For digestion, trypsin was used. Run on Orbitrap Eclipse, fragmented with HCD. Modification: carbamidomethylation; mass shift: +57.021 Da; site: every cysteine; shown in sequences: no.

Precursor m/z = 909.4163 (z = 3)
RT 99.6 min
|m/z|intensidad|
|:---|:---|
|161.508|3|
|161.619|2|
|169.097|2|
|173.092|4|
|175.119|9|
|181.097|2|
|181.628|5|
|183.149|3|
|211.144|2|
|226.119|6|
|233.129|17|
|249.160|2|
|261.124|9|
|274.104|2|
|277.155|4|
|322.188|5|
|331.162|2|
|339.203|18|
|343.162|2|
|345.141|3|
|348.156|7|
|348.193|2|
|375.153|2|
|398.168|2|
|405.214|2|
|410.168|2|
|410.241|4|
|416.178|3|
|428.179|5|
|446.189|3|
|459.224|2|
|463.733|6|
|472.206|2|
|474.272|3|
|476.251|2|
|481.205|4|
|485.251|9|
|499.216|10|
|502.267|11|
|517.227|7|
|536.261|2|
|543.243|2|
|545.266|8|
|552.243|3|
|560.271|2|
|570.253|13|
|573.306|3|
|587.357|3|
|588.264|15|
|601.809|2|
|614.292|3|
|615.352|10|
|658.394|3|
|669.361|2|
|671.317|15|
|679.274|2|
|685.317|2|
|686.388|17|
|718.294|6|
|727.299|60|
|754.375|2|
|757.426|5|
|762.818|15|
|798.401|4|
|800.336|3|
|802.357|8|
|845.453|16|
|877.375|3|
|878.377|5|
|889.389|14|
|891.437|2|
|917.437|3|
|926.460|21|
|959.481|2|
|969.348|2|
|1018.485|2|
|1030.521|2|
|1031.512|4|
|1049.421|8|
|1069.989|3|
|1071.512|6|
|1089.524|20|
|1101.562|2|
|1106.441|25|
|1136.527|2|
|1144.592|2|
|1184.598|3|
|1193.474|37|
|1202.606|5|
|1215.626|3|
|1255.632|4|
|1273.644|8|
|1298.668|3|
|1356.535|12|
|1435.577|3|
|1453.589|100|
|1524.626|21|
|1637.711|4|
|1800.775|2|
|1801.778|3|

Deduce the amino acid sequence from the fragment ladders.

A precursor at m/z 909.4163 with charge 3+ means a neutral mass of 2725.227 Da.

Here is the y series, read from the C-terminus and starting from water plus a proton (19.018):
y1 175.119: +156.101 = R
y2 322.188: +147.069 = F
y3 485.251: +163.063 = Y
y4 614.292: +129.041 = E
y5 671.317: +57.025 = G
y6 802.357: +131.040 = M
y7 889.389: +87.032 = S
y8 1049.421: +160.032 = C(+57.02)
y9 1106.441: +57.020 = G
y10 1193.474: +87.033 = S
y11 1356.535: +163.061 = Y
y12 1453.589: +97.054 = P
y13 1524.626: +71.037 = A
y14 1637.711: +113.085 = L/I
y15 1800.775: +163.064 = Y
Gap between the last y ion and the whole peptide (MH+): 925.46 = an unresolved gap

b series, read from the N-terminus, starting from a proton (1.007):
b2 173.092: +172.085 = a gap that may be A + T (this step gives no order)
b4 331.162: +158.070 = a gap that may be A + S, or G + T (this step gives no order)
b5 446.189: +115.027 = D
b6 517.227: +71.038 = A
b7 588.264: +71.037 = A
b8 685.317: +97.053 = P
b9 798.401: +113.084 = L/I
b10 926.460: +128.059 = Q
b11 1089.524: +163.064 = Y
b12 1202.606: +113.082 = L/I
b13 1273.644: +71.038 = A

Reading, N- to C-terminus: [172.085][158.070]DAAPLQYLAPYSGCSMGEYFR (unresolved stretches are given as masses). Any L could be I.

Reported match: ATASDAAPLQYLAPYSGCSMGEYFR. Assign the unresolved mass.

The gap of 172.085 is AT, calculated 172.085.
The gap of 158.070 is AS, calculated 158.069.
Whole peptide: calculated 2725.215 Da, measured 2725.227.

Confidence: high, 99%
Peak identities: 169.097 internal-AP; 173.092 b2; 175.119 y1; 183.149 internal-PL-CO; 211.144 internal-PL; 226.119 b3-H2O; 233.129 internal-PY-CO; 249.160 internal-YL-CO; 261.124 internal-PY; 274.104 internal-ASD; 277.155 internal-YL; 322.188 y2; 331.162 b4; 339.203 internal-PLQ; 345.141 internal-ASDA; 348.156 internal-PYS; 348.193 internal-YLA; 375.153 internal-TASD; 405.214 internal-LQY; 410.241 internal-APLQ; 428.179 b5-H2O; 446.189 b5; 476.251 internal-QYLA; 485.251 y3; 499.216 b6-H2O; 502.267 internal-PLQY; 517.227 b6; 560.271 a7; 570.253 b7-H2O; 588.264 b7; 614.292 y4; 615.352 internal-PLQYL; 671.317 y5; 685.317 b8; 686.388 internal-PLQYLA; 718.294 y12-H2O++; 727.299 y12++; 762.818 y13++; 798.401 b9; 802.357 y6; 889.389 y7; 926.460 b10; 1049.421 y8; 1069.989 y18++; 1071.512 b11-H2O; 1089.524 b11; 1106.441 y9; 1184.598 b12-H2O; 1193.474 y10; 1202.606 b12; 1255.632 b13-H2O; 1273.644 b13; 1356.535 y11; 1435.577 y12-H2O; 1453.589 y12; 1524.626 y13; 1637.711 y14; 1800.775 y15; 1801.778 y15 isotope